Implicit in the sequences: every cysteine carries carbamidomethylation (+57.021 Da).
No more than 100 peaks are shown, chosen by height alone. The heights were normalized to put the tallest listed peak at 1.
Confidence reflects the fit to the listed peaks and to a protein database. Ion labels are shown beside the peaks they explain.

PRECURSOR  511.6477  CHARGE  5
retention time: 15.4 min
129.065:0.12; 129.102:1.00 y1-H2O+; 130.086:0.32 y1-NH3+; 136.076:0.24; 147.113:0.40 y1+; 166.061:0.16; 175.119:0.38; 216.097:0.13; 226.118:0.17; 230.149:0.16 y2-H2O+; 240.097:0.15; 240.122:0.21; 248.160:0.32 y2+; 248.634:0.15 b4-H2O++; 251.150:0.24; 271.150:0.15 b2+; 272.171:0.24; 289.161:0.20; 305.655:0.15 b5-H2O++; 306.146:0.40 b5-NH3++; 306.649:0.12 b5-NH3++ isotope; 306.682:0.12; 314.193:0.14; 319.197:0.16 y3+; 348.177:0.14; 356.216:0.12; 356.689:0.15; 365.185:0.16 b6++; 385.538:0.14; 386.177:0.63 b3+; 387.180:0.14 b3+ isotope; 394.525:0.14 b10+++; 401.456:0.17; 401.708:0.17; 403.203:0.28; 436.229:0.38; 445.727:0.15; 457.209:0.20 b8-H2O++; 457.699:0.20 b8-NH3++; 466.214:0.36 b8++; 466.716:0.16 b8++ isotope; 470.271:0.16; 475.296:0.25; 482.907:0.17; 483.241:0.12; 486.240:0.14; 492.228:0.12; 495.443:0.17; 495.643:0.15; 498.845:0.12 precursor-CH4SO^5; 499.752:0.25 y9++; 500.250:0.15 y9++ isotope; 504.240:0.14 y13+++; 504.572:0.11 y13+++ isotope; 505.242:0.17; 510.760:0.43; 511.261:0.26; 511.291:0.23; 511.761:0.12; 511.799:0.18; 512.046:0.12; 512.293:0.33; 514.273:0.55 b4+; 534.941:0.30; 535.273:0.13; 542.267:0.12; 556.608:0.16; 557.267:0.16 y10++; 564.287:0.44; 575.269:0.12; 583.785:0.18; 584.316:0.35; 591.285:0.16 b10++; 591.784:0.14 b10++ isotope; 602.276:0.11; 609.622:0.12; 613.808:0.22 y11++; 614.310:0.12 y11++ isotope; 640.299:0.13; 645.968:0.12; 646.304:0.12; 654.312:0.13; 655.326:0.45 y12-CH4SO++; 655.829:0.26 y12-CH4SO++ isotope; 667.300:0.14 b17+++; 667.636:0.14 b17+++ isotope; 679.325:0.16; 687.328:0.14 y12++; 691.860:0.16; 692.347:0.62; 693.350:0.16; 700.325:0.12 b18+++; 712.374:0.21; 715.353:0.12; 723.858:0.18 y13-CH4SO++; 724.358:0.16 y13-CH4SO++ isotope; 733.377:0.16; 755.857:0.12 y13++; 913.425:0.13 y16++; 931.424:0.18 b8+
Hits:
* RNDKNTSDIHM(ox)IDGDRDVHATK - very high, 99%
Molecular formula: C102H168N36O39S
Calculated monoisotopic mass: 2553.1990 Da
Intensity explained: 45%
Taxon: Homo sapiens
Order taken from the database: R1-N2, N5-T6, S7-D8, G14-D17

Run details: Sample source (organism): Homo sapiens. Sample details: clinical group: histologically normal; time: fetal; material: heart; extract: basic reversed-phase peptide fractionation; method: basic reversed-phase fractionation, LTQ Orbitrap Elite; fraction: 04. The protease here was trypsin. Note that fragmentation was by HCD.